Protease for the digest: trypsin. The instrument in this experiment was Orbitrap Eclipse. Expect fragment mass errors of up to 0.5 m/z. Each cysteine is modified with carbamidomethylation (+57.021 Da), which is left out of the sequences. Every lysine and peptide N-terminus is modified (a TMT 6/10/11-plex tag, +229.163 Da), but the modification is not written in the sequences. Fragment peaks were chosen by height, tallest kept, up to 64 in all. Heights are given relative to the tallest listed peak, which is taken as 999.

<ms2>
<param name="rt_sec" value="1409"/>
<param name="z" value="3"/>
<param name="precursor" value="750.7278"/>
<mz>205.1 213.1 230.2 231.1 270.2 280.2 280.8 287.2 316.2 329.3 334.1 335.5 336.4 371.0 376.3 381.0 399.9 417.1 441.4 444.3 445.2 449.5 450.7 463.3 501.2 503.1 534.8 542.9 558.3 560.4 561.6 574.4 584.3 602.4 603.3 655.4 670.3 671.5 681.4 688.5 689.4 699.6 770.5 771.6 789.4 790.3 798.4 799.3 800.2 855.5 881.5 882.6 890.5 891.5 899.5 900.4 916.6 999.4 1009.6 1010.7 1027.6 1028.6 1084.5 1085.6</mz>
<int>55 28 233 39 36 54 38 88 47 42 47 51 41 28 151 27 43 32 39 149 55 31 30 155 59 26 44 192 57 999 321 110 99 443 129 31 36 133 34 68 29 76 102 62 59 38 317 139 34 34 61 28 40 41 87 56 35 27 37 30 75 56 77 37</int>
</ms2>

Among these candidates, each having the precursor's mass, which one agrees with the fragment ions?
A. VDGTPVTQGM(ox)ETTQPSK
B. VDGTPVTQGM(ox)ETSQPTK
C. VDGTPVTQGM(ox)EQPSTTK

A. b and y ions matched: 17 for A, 14 for B and 12 for C.

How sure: very strong, 99%
Fragment annotation: 329.3 [b(1)], 376.3 [y(1)], 444.3 [b(2)], 445.2 [b(2) 13C], 463.3 [y(2)], 542.9 [b(9) 2+], 560.4 [y(3)], 574.4 [a(4)], 584.3 [b(4)-H2O or y(8) 2+], 602.4 [b(4)], 603.3 [b(4) 13C], 688.5 [y(4)], 689.4 [y(4) 13C], 770.5 [a(6)], 789.4 [y(5)], 790.3 [y(5) 13C], 798.4 [b(6)], 799.3 [b(6) 13C], 881.5 [b(7)-H2O], 882.6 [b(7)-H2O 13C], 890.5 [y(6)], 899.5 [b(7)], 900.4 [b(7) 13C], 1027.6 [b(8)], 1028.6 [b(8) 13C], 1084.5 [b(9)], 1085.6 [b(9) 13C]